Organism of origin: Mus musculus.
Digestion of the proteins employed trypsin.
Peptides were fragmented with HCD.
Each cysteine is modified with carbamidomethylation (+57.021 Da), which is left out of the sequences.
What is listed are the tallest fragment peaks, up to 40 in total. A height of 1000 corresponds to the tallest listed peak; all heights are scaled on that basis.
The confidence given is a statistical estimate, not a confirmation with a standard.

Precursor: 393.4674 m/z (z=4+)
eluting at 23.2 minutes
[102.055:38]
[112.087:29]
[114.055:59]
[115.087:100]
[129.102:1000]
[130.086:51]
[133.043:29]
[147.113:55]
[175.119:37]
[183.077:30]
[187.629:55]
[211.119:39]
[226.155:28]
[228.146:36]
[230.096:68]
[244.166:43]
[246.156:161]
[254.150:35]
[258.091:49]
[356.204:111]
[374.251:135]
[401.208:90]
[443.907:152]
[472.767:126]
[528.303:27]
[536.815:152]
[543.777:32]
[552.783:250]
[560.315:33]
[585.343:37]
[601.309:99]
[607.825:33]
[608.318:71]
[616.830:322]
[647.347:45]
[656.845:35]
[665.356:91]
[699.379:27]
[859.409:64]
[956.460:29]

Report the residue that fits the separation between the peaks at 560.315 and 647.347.
The peaks are 87.032 apart, matching serine (S) with residue mass 87.032.

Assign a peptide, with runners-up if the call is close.
[+42.0106]-AKPCGVRLSGEARK
Confidence: 0.99

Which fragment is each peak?
102.055: immonium E, 112.087: immonium R-NH3, 114.055: b1, 129.102: y1-H2O, 130.086: y1-NH3, 133.043: immonium C(cam), 147.113: y1, 187.629: y3(2+), 254.150: y7(3+), 374.251: y3, 443.907: y12(3+), 528.303: y10-NH3(2+), 536.815: y10(2+), 560.315: y5, 607.825: y11-H2O(2+), 608.318: y11-NH3(2+), 616.830: y11(2+), 647.347: y6, 656.845: y12-NH3(2+), 665.356: y12(2+)

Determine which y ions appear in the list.
y1, y3, y5, y6, y7, y10, y11 and y12.

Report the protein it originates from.
Proteasome activator complex subunit 2 (Psme2, P97372), residues 2 to 15.

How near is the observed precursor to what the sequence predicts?
The deviation from the calculated m/z of 393.4675 is -0.3 ppm.

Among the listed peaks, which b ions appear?
b1.